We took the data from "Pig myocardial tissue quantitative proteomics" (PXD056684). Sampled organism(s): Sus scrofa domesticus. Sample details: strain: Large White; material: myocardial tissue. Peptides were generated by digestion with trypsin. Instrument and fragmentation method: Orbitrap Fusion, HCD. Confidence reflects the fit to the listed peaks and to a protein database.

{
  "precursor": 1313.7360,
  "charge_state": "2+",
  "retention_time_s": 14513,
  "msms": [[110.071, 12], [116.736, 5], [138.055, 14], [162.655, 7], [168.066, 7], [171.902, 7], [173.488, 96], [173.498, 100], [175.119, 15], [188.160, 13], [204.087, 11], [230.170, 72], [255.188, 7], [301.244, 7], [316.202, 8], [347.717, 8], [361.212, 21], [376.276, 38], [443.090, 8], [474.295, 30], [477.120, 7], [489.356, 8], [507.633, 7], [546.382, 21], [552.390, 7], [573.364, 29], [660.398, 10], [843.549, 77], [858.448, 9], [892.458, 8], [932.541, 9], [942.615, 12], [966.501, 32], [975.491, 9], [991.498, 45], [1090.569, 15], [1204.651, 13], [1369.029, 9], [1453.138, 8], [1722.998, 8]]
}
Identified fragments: H immonium (110.071), cleaved tag (230.170), b1 (361.212), y1 (376.276), b2 (474.295), y2 (489.356), y3 (546.382), b3 (573.364), b4 (660.398), y6 (843.549), b6-H2O (858.448), b14^2 (892.458), y7 (942.615), b16-H2O^2 (975.491), b7 (991.498), b8 (1090.569)
Assignment: [TMT6plex]-MLVSSEDVLHSWAVPSLGLK[TMT6plex]
Est. probability: 99%
Modified residues: a TMT 6/10/11-plex tag on the N-terminus and a TMT 6/10/11-plex tag on K20
Precursor mass error: -1.2 ppm
Matched intensity: 50%
Bonds covered: 11 of 19
Precursor neutral mass: 2625.457 Da